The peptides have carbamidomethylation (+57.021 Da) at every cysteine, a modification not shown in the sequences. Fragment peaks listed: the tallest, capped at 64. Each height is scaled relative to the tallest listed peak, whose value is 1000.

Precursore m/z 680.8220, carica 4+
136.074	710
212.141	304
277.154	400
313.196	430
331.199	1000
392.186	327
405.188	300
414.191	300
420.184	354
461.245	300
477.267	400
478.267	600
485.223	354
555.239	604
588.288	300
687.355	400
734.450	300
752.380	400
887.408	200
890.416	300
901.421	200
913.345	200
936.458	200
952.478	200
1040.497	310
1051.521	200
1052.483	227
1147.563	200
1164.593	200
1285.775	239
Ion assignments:
y3 +PSK	331.199
y4 +F	478.267
y8	936.458
y10 +LD	1164.593
b2 +YI	277.154
b3 +D	392.186
b4 +Y	555.239
y4-NH3	461.245
y10-NH3	1147.563
imm(Y)	136.074
Top hit: YIDYLMTWVQDQLDDETLFPSK (90%)
PTMs: none; Precursor mass error: -5.1 ppm; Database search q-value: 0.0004; Observed mass: 2719.259 Da; Order not fixed by the main ion series: Y1-I2, L5-Q12, L13-D14, D15-L18, P20-K22

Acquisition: The sample material stems from Homo sapiens. The digesting enzyme was trypsin. MS used: TripleTOF 5600.